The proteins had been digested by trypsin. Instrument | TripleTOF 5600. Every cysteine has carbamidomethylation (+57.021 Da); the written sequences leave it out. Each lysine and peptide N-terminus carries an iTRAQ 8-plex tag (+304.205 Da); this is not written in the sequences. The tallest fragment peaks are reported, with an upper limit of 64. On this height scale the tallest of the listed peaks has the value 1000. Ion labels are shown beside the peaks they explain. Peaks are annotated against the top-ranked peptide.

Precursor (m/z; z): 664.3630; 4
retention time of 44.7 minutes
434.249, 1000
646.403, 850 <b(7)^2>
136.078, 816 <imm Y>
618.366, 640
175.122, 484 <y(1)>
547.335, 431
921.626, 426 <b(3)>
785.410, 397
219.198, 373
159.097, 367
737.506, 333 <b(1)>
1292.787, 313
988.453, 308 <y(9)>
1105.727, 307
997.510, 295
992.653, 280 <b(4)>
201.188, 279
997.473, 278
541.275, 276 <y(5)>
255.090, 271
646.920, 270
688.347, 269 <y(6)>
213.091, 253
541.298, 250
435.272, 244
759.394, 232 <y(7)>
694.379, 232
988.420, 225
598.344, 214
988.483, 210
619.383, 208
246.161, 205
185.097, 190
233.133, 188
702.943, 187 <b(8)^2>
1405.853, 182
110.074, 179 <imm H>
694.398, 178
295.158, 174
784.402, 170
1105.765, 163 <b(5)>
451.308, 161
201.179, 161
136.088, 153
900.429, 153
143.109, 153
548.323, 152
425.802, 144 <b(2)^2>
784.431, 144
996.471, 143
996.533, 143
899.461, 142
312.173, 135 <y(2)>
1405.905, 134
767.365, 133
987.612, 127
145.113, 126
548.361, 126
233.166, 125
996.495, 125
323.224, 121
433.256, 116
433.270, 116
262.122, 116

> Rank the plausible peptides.
KLAALADLYVNDAFGTAHR
Match confidence: secure
Other candidates: none in contention

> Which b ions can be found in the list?
b1, b2, b3, b4, b5, b7 and b8.

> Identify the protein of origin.
Phosphoglycerate kinase (Ahy_B08g090730, A0A444Y0K3), residues 219 to 237 (shared; other genes: 1).

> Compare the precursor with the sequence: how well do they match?
Calculated m/z: 664.3773; error: -21.5 ppm.

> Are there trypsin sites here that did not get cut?
1, after K1.